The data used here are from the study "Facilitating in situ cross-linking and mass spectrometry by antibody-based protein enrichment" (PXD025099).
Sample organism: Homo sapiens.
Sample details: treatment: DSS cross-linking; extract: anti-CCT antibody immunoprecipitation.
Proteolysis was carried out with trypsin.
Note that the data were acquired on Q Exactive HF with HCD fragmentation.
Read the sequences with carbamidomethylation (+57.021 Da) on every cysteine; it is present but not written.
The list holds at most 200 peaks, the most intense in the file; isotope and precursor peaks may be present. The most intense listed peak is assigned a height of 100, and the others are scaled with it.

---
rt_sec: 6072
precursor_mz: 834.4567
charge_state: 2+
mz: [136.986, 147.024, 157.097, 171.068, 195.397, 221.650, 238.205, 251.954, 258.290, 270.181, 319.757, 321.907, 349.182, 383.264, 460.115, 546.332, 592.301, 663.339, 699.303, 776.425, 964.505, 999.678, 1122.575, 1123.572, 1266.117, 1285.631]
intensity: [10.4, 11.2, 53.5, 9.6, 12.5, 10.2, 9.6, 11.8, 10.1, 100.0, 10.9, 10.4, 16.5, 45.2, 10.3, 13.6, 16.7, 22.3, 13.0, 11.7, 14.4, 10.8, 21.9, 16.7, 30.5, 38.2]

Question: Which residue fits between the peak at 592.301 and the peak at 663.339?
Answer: Gap of 71.038 observed, consistent with residue mass 71.037 for alanine (A).

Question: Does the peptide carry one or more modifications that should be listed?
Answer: Yes. What should be reported: carbamylation on the N-terminus.

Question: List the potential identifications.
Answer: {"[Carbamyl]-LLIYSASTLASGVSSR": 0.90}

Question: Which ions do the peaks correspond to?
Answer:
349.18	y3
592.30	y6
663.34	y7
776.43	y8
964.51	y10
1122.58	y12
1285.63	y13
157.10	b1
270.18	b2
383.26	b3
546.33	b4
1123.57	y12 M+1